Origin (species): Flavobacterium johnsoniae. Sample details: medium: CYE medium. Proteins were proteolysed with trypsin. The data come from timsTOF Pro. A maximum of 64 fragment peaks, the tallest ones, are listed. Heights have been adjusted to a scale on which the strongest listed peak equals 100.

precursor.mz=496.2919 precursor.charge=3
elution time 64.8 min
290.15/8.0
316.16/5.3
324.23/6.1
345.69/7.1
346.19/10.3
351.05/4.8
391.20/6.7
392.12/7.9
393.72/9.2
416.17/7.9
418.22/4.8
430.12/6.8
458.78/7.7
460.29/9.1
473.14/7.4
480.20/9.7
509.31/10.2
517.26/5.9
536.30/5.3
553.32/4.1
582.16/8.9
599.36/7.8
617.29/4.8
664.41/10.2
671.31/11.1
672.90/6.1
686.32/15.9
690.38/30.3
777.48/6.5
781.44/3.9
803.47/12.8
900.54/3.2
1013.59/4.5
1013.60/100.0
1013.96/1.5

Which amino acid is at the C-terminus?
The residue is arginine (R).

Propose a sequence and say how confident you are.
AAFAIPIIHQLHR
Certainty: near certain

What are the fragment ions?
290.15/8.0 b3
316.16/5.3 ?
324.23/6.1 internal IPI
345.69/7.1 y5²⁺
346.19/10.3 ?
351.05/4.8 ?
391.20/6.7 ?
392.12/7.9 ?
393.72/9.2 y6-NH3²⁺
416.17/7.9 ?
418.22/4.8 ?
430.12/6.8 ?
458.78/7.7 y7²⁺
460.29/9.1 ?
473.14/7.4 ?
480.20/9.7 ?
509.31/10.2 ?
517.26/5.9 ?
536.30/5.3 y4-NH3
553.32/4.1 y4
582.16/8.9 ?
599.36/7.8 y10²⁺
617.29/4.8 ?
664.41/10.2 ?
671.31/11.1 ?
672.90/6.1 y11²⁺
686.32/15.9 ?
690.38/30.3 y5
777.48/6.5 ?
781.44/3.9 ?
803.47/12.8 y6
900.54/3.2 ?
1013.59/4.5 ?
1013.60/100.0 y8
1013.96/1.5 ?

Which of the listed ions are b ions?
b3.

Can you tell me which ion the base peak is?
The signal at m/z 1013.60 corresponds to y8, namely the last 8 residues (PIIHQLHR), charge 1+.